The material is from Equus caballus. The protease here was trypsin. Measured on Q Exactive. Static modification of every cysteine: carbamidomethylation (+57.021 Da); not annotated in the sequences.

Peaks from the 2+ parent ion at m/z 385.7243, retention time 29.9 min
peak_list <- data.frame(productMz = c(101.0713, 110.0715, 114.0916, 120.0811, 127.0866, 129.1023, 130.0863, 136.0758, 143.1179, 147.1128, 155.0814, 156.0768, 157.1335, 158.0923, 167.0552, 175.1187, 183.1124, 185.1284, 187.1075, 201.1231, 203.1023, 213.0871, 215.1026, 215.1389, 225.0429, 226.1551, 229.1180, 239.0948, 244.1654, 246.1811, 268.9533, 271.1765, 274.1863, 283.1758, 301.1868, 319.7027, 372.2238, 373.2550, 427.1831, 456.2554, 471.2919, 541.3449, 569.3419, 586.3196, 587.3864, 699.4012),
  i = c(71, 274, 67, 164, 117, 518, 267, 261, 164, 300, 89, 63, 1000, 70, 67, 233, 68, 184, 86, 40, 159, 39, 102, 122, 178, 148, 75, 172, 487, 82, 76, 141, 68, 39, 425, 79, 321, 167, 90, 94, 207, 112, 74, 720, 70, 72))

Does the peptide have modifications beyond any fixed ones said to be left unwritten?
No.

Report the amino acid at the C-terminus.
Lysine, symbol K.

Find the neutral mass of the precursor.
769.434 Da, i.e. (m/z − 1.00728) × 2.

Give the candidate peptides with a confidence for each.
ALDVAGPK, 99%

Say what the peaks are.
147.1128: y1 +K | 244.1654: y2 +P | 301.1868: y3 +G | 372.2238: y4 +A | 471.2919: y5 +V | 586.3196: y6 +D | 699.4012: y7 +L | 185.1284: b2 +AL | 129.1023: y1-18 | 130.0863: y1-17 | 226.1551: y2-18 | 283.1758: y3-18 | 157.1335: a2 | 127.0866: int GP-28 | 155.0814: int GP | 187.1075: int DV-28 | 201.1231: int LD-28 | 215.1026: int DV | 229.1180: int LD

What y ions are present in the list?
y1, y2, y3, y4, y5, y6 and y7.